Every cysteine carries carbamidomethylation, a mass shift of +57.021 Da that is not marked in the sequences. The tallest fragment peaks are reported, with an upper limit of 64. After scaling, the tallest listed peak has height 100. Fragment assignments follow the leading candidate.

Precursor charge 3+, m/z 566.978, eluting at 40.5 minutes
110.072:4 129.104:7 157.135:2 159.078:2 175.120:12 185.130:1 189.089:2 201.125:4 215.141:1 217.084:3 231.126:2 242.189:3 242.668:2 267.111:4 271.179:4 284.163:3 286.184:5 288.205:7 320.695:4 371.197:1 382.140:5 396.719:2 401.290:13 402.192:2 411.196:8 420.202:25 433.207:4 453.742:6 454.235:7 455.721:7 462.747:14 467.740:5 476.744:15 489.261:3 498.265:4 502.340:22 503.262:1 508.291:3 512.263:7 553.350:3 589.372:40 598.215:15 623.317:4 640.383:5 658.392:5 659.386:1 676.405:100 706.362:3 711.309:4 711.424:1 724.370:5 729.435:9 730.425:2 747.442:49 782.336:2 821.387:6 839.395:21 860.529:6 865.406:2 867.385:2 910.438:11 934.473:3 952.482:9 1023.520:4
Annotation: y1 (175.120), y2 (288.205), y3 (401.290), y4 (502.340), y5 (589.372), y6 (676.405), y7 (747.442), y8 (860.529), b2 (242.189), b4 (508.291), b5 (623.317), b6 (724.370), b7 (839.395), b7++ (420.202), b8 (952.482), b8++ (476.744), b9 (1023.520), b9++ (512.263), b13++ (706.362), y2-NH3 (271.179), y4-H2O++ (242.668), y5-H2O++ (286.184), y6-H2O (658.392), y7-H2O (729.435), b7-H2O (821.387), b7-H2O++ (411.196), b8-H2O (934.473), b8-H2O++ (467.740), b9-H2O++ (503.262), internal LA-CO (157.135), internal AS (159.078), internal LA (185.130), internal ST (189.089), internal TL (215.141), internal DT (217.084), internal HE (267.111), internal HED (382.140), imm(H) (110.072)
Likeliest peptide: LKHEDTN(deam)LASSTLLR
Conf.: 50%
Other candidates: LKHEDTN(deam)LASSTIIR (confidence 50%)
Mass alone cannot separate the I and L versions.

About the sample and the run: Species of origin: Homo sapiens. Protein cleavage by trypsin. Tandem mass spectra were obtained by HCD.